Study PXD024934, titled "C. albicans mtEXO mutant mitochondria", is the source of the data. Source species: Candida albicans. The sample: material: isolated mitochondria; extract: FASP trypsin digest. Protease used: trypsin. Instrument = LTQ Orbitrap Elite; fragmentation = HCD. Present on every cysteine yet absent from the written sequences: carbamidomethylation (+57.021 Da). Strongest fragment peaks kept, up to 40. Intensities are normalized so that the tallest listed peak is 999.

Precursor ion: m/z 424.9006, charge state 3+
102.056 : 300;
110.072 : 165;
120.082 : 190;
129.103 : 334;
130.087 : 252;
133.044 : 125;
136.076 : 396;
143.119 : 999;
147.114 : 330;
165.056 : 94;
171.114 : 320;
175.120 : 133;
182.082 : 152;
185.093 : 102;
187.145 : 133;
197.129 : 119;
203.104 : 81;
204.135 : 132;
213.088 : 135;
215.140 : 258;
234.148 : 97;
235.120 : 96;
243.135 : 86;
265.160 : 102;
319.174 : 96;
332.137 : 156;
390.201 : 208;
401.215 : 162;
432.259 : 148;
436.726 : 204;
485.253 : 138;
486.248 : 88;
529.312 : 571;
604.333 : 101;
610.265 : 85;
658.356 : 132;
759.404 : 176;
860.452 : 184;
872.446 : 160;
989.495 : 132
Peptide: LGIETTEPERK
Match probability: 99%
PTMs: none | Precursor mass error: +6.2 ppm | Explained intensity: 58% | Protein: Hexokinase-2 (HXK2, P83776) | Position in protein: 369-379
Fragment ions:
- y(1), 147.114
- y(3), 432.259
- y(4), 529.312
- y(4)++, 265.160
- y(5), 658.356
- y(6), 759.404
- y(7), 860.452
- y(8), 989.495
- b(2), 171.114
- y(1)-H2O, 129.103
- y(1)-NH3, 130.087
- y(8)-H2O++, 486.248
- a(2), 143.119
- internal TT-H2O, 185.093
- internal TT, 203.104
- internal IE-CO, 215.140
- internal IE, 243.135
- immonium E, 102.056